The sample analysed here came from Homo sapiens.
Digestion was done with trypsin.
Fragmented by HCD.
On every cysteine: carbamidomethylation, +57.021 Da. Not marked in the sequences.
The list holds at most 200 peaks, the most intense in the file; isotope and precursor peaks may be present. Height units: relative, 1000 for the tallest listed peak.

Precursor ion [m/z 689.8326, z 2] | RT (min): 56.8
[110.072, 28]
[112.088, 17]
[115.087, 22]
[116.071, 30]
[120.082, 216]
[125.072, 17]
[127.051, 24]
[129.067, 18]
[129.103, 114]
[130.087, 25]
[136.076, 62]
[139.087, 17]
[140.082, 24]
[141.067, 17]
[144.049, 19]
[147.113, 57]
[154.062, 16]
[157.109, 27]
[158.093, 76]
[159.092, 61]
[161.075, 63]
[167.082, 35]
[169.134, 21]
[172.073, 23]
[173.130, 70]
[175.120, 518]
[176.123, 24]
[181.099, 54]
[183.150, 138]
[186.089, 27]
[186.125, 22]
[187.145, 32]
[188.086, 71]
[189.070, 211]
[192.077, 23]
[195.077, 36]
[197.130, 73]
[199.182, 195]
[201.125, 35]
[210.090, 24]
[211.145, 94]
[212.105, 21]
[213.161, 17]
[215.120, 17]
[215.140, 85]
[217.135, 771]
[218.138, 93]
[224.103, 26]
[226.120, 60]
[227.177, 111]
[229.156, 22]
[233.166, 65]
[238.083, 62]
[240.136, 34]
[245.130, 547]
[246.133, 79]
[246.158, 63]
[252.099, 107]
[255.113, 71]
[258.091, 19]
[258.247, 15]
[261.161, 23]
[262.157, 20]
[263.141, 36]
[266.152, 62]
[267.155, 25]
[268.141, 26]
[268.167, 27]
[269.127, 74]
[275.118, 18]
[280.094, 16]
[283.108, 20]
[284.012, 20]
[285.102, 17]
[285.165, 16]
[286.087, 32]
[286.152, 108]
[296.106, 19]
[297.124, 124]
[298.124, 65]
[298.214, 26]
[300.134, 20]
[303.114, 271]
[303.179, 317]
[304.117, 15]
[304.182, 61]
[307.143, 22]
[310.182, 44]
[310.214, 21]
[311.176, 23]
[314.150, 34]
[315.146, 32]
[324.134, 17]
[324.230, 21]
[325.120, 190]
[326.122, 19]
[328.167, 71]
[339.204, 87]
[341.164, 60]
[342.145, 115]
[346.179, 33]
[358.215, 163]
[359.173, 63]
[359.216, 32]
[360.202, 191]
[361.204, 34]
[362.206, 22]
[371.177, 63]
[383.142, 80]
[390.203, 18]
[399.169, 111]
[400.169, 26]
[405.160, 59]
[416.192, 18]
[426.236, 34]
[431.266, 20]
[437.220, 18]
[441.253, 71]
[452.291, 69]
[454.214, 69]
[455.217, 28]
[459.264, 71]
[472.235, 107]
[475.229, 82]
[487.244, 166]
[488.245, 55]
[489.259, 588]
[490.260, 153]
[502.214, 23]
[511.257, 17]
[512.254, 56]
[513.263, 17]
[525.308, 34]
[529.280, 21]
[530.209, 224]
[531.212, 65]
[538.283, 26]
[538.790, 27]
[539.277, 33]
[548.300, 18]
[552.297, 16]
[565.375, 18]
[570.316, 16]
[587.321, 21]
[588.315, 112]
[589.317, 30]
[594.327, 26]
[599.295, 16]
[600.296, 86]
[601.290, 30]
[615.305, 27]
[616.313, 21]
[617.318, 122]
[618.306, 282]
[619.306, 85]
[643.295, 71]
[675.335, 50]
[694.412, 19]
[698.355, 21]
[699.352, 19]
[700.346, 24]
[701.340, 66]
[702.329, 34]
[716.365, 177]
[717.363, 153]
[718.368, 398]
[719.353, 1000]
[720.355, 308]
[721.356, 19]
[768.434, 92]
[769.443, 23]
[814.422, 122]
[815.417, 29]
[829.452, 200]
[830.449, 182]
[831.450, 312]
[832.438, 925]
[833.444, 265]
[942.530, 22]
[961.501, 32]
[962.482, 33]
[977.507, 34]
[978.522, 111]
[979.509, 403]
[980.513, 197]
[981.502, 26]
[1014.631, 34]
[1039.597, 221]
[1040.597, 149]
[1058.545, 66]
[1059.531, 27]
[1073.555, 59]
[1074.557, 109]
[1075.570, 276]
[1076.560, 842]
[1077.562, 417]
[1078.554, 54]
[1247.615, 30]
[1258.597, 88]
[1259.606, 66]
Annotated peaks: 175.120 is y(1)+ +R, 303.179 is y(2)+ +Q, 489.259 is y(3)+ +W, 618.306 is y(4)+ +Q[Deamidated], 719.353 is y(5)+ +T, 832.438 is y(6)+ +L, 979.509 is y(7)+ +F, 1076.560 is y(8)+ +P, 538.790 is y(8)++, 1247.615 is y(10)+ +GN, 189.070 is b(2)+ +MG, 303.114 is b(3)+ +N, 157.109 is y(1)-H2O+, 158.093 is y(1)-NH3+, 286.152 is y(2)-NH3+, 472.235 is y(3)-NH3+, 600.296 is y(4)-H2O+, 701.340 is y(5)-H2O+, 702.329 is y(5)-NH3+, 814.422 is y(6)-H2O+, 961.501 is y(7)-H2O+, 962.482 is y(7)-NH3+, 1058.545 is y(8)-H2O+, 1059.531 is y(8)-NH3+, 615.305 is y(10)-H2O++, 285.102 is b(3)-H2O+, 286.087 is b(3)-NH3+, 383.142 is b(4)-NH3+, 530.209 is b(5)-NH3+, 643.295 is b(6)-NH3+, 161.075 is a(2)+, 275.118 is a(3)+, 172.073 is internal GN, 187.145 is internal LT-CO, 197.130 is internal LT-H2O, 212.105 is internal NP, 215.140 is internal LT, 217.135 is internal PF-CO, 233.166 is internal FL-CO, 245.130 is internal PF, 261.161 is internal FL, 269.127 is internal GNP, 315.146 is internal WQ, 358.215 is internal PFL, 359.173 is internal NPF, 416.192 is internal GNPF, 459.264 is internal PFLT, 112.088 is immonium R-NH3, 120.082 is immonium F, 159.092 is immonium W, 176.123 is y(1)+ isotope, 218.138 is internal PF-CO isotope, 246.133 is internal PF isotope, 304.117 is b(3)+ isotope, 304.182 is y(2)+ isotope, 359.216 is internal PFL isotope, 490.260 is y(3)+ isotope, 531.212 is b(5)-NH3+ isotope, 619.306 is y(4)+ isotope, 720.355 is y(5)+ isotope, 721.356 is y(5)+ 2nd isotope, 833.444 is y(6)+ isotope, 980.513 is y(7)+ isotope, 1077.562 is y(8)+ isotope
Proposed peptide: MGNPFLTQ[Deamidated]WQR
Chance of being right: 99%
PTMs: deamidation on Q8
Protein match: Beta-adrenergic receptor kinase 1 (GRK2, P25098)
Protein's organism: Homo sapiens
Measured neutral mass: 1377.651 Da
Order not shown by the fragments: none